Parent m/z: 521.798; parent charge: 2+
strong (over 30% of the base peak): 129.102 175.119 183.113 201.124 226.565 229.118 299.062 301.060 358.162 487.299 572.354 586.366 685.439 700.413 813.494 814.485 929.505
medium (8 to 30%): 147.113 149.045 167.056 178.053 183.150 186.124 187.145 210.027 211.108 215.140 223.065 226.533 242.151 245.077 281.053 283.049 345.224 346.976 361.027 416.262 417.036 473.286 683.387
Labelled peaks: none made
Proposed peptide: no peptide assigned
Precursor neutral mass: 1041.581 Da

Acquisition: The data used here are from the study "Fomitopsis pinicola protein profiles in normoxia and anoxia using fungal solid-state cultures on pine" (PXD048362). The sample was obtained from Fomitopsis pinicola. The protease here was trypsin. Run on Orbitrap Exploris 480.